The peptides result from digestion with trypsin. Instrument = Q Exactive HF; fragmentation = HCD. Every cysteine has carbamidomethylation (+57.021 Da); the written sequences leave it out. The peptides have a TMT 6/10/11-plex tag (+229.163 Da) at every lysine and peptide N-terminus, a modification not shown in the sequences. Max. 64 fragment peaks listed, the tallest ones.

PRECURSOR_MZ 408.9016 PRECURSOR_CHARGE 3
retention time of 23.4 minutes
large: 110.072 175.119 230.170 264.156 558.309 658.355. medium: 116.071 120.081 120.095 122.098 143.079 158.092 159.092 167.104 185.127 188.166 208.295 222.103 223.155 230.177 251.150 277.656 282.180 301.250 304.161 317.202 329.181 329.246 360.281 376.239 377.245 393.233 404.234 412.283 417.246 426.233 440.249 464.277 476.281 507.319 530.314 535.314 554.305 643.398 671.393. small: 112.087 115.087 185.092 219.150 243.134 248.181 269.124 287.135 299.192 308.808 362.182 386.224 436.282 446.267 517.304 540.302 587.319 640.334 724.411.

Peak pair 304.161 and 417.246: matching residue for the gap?
The step is 113.085; leucine or isoleucine (L/I) has residue mass 113.084 and matches it.

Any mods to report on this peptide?
No modification to report.

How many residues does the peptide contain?
Residue count: 9.

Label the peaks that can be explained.
y1 +R 175.119, y2 +E 304.161, y3 +L 417.246, y4 +H 554.305, y4^2 277.656, y6 +GI 724.411, b1 +S 317.202, b2 +S 404.234, b4 +PG 558.309, b5 +I 671.393, y1-NH3 158.092, y2-NH3 287.135, b2-H2O 386.224, b4-H2O 540.302, a2 376.239, a4 530.314, a5 643.398, imm. H 110.072, imm. R-NH3 112.087, cleaved tag 230.170

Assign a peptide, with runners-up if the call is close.
SSPGIHLER
Match confidence: 0.99

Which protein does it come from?
Mediator of DNA damage checkpoint protein 1 (MDC1, Q14676), residues 504 to 512.

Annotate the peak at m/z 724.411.
You are looking at y6 at m/z 724.411, which corresponds to the last 6 residues (GIHLER), charge 1+.